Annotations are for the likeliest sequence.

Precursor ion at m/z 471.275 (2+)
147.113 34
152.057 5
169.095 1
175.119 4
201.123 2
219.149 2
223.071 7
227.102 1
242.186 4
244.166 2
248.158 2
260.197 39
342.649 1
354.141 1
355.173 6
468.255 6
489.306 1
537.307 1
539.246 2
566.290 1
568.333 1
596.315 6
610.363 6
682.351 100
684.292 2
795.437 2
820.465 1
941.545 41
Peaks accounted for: 147.113 = y1 +K, 260.197 = y2 +I, 355.173 = b3 +[+26.0157]-RGD, 468.255 = b4 +L, 682.351 = b6 +VD, 795.437 = b7 +I, 242.186 = y2-H2O, 941.545 = prec
Best match: [+26.0157]-RGDLVDIK (prob. 0.70)

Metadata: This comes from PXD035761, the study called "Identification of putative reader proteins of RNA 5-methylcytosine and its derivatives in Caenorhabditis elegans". This one is from Caenorhabditis elegans. Sample details: material: whole worm lysate, RNA bait pulldown; time: gravid adult; medium: NGM plates with E. coli HB101. The peptides result from digestion with trypsin. Tandem mass spectra were obtained on Q Exactive. Charge deconvolution was applied to those fragments whose charge was readable.